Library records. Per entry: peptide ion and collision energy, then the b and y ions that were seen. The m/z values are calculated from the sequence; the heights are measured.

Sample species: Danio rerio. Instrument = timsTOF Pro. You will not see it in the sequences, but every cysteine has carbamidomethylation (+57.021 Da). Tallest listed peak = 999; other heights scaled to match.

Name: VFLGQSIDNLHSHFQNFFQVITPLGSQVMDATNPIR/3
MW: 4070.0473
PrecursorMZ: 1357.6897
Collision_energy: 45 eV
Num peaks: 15
385.256 714 y3
499.299 375 y4
600.346 410 y5
671.383 161 y6
749.888 999 y14^2
786.410 161 y7
800.412 357 y15^2
860.451 820 b8
992.987 161 b17^2
1066.521 839 b18^2
1180.085 161 b20^2
1236.627 196 b21^2
1238.636 678 y22^2
1287.150 696 b22^2
1498.768 553 y14

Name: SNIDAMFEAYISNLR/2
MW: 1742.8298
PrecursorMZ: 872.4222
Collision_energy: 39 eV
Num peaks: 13
202.082 200 b2
315.166 460 b3
430.193 999 b4
489.278 839 y4
501.230 180 b5
602.362 519 y5
632.271 859 b6
765.425 779 y6
836.462 180 y7
965.505 460 y8
979.419 380 b9
1112.573 420 y9
1243.614 200 y10

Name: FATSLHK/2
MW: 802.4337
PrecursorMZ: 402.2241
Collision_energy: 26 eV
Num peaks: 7
284.172 117 y2
320.160 222 b3
397.256 144 y3
484.288 860 y4
585.336 960 y5
656.373 999 y6
657.336 183 b6

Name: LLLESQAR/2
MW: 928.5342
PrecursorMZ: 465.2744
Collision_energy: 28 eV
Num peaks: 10
227.175 53 b2
246.156 166 y2
340.259 154 b3
374.215 109 y3
461.247 757 y4
469.302 40 b4
590.289 352 y5
684.393 36 b6
703.373 999 y6
816.457 158 y7

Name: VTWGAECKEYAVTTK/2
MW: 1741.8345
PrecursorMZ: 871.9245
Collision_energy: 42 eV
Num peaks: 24
201.123 62 b2
248.160 111 y2
349.208 999 y3
387.203 96 b3
444.224 290 b4
448.277 239 y4
515.261 268 b5
519.314 441 y5
644.304 222 b6
682.377 320 y6
804.334 136 b7
811.420 454 y7
932.429 141 b8
939.515 211 y8
1061.472 211 b9
1099.545 347 y9
1224.535 134 b10
1228.588 209 y10
1295.573 183 b11
1299.625 236 y11
1356.646 234 y12
1394.641 138 b12
1495.689 21 b13
1542.726 85 y13

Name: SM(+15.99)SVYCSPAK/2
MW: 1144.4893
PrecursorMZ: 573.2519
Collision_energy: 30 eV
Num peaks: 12
218.150 406 y2
235.075 447 b2
315.203 260 y3
322.107 106 b3
402.235 73 y4
421.175 414 b4
562.265 154 y5
584.238 81 b5
725.329 625 y6
744.269 235 b6
824.397 625 y7
911.429 999 y8